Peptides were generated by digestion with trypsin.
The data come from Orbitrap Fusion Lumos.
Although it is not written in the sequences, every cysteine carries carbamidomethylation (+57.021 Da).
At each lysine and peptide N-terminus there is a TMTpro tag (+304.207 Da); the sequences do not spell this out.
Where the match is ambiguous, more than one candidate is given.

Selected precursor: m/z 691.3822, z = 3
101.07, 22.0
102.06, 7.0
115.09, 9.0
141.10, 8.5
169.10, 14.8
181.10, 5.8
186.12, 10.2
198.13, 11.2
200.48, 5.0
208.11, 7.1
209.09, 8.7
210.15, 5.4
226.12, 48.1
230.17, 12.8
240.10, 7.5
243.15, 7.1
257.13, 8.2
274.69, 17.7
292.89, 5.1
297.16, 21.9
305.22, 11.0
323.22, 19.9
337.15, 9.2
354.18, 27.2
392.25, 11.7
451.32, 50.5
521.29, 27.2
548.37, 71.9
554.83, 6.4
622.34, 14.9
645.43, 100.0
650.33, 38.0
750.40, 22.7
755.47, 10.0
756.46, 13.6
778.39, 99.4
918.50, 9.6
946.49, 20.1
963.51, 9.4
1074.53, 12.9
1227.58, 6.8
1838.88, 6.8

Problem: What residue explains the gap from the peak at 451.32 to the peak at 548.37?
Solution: The gap amounts to 97.05; the matching residue is proline (P) at residue mass 97.05.

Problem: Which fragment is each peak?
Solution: y1 = 451.32 | y2 = 548.37 | y2^2 = 274.69 | y3 = 645.43 | y3^2 = 323.22 | b1 = 392.25 | b2 = 521.29 | b3 = 650.33 | b4 = 778.39 | b6 = 946.49 | b7 = 1074.53 | y4-17 = 756.46 | a3 = 622.34 | a4 = 750.40 | internal PA-28 = 141.10 | internal PA = 169.10 | internal QP-28 = 198.13 | internal QP = 226.12 | internal QQ = 257.13 | internal QPA = 297.16 | internal QPQ = 354.18 | Imm-Q = 101.07 | Imm-E = 102.06

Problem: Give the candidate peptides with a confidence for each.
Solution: SEEQPAQPQQPPK [high]

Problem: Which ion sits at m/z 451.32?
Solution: m/z 451.32 is y1: the last residue (K), charge 1+.

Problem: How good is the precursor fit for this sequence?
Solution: Calculated m/z: 691.3804; error: +2.5 ppm.

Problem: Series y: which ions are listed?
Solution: y1, y2 and y3.